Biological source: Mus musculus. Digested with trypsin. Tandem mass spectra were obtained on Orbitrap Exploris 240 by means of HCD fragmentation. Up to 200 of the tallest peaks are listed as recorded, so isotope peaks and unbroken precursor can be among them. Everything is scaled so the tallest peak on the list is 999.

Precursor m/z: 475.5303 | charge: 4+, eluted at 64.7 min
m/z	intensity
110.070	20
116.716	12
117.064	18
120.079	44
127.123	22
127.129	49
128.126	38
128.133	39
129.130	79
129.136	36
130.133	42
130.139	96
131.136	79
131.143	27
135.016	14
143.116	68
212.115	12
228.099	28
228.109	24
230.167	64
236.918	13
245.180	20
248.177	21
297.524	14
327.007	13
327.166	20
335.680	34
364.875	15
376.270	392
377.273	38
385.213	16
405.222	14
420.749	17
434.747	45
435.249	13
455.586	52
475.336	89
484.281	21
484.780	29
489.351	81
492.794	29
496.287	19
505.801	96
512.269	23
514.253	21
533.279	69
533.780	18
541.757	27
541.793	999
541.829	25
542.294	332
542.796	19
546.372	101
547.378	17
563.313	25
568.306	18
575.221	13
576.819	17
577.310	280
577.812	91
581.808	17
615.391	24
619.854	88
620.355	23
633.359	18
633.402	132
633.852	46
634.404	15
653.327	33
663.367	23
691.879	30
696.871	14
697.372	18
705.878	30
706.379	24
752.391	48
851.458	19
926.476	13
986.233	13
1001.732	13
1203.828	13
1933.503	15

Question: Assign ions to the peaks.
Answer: y1 +K[TMT6plex] (376.27), y2 +L (489.35), y2²⁺ (245.18), y3 +G (546.37), y4 +S (633.40), b3 +REV (385.21), b4 +E (514.25), b5²⁺ +R (335.68), b7²⁺ +VV (434.75), b8²⁺ +V (484.28), b9²⁺ +D (541.79), b10²⁺ +A (577.31), b11²⁺ +L (633.85), b13²⁺ +SG (705.88), y4-H2O (615.39), b5-NH3 (653.33), b5-NH3²⁺ (327.17), b6-NH3 (752.39), b7-NH3 (851.46), b9-NH3²⁺ (533.28), b10-H2O²⁺ (568.31), b13-H2O²⁺ (696.87), tag ion (230.17), reporter ion (127.12), reporter ion (127.13), reporter ion (128.13), reporter ion (128.13), reporter ion (129.13), reporter ion (129.14), reporter ion (130.13), reporter ion (130.14), reporter ion (131.14), reporter ion (131.14), y1 iso1 (377.27), b7²⁺ iso1 (435.25), b9-NH3²⁺ iso1 (533.78), b9²⁺ iso1 (542.29), b9²⁺ iso2 (542.80), y3 iso1 (547.38), b10²⁺ iso1 (577.81), y4 iso1 (634.40), b13-H2O²⁺ iso1 (697.37), b13²⁺ iso1 (706.38)

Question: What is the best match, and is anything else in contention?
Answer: REVERVVVDALSGLK[TMT6plex], almost certain